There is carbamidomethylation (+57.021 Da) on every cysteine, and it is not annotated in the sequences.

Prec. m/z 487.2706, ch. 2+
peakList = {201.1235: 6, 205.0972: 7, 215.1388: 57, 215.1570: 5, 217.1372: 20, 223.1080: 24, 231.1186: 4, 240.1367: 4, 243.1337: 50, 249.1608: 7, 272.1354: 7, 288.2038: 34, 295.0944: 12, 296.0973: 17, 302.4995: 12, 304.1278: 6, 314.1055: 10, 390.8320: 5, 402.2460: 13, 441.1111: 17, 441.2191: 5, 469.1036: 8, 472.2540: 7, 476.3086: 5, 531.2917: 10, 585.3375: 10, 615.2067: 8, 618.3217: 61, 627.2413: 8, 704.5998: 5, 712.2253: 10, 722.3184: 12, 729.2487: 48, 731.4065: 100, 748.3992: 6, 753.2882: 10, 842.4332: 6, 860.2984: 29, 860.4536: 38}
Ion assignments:
ion	m/z
y3 +LNR	402.25
y4 +E	531.29
y5 +S	618.32
y6 +I	731.41
y7 +E	860.45
b2 +IE	243.13
y2-NH3	272.14
y7-H2O	842.43
a2	215.14
IS internal	201.12
Proposed peptide: IEISELNR
Assignment confidence: fairly high
Modifications: none
Chemical formula: C41H72N12O15
Mass error: +2.7 ppm
Explained intensity: 49%
Precursor neutral mass: 972.527 Da
Stretches of unproven order: L6-R8

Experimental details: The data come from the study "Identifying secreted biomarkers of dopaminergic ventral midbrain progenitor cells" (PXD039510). This sample is of Homo sapiens origin. Recorded for this sample: method: label-free LC-MS/MS, Q Exactive HF-X. Digestion of the proteins employed trypsin. Tandem mass spectra were obtained by HCD.